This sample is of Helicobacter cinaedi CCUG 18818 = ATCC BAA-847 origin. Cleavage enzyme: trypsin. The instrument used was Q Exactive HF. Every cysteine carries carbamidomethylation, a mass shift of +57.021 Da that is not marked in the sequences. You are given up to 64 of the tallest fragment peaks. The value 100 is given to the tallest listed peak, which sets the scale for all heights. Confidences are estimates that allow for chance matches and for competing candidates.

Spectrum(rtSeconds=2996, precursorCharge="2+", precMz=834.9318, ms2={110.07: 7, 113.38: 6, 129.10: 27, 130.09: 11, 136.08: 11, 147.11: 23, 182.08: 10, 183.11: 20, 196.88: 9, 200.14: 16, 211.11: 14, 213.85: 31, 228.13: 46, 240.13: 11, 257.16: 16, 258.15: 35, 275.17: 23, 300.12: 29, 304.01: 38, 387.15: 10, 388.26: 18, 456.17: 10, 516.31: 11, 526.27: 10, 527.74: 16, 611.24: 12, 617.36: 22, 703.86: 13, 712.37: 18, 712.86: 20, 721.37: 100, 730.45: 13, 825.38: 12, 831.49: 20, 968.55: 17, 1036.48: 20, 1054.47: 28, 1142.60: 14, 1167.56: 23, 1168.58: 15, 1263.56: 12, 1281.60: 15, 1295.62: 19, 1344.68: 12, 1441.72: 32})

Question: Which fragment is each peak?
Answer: 721.37 y13 2+; 228.13 b2; 258.15 y2-NH3; 1441.72 y13; 300.12 int. PSD; 129.10 y1-H2O; 275.17 y2; 147.11 y1; 617.36 y5; 712.86 y13-NH3 2+; 831.49 y7; 712.37 y13-H2O 2+; 388.26 y3; 968.55 y8; 257.16 y2-H2O; 200.14 a2; 1281.60 b12; 1142.60 y10; 211.11 b2-NH3; 730.45 y6; 611.24 int. PSDSSH; 1344.68 y12; 130.09 y1-NH3; 516.31 y4; 387.15 int. PSDS; 110.07 imm(H)

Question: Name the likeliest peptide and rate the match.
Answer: INPSDSSHTLTQIQK
Confidence in the match: very strong, 99%
Other candidates: nothing close

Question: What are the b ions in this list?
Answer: b2 and b12.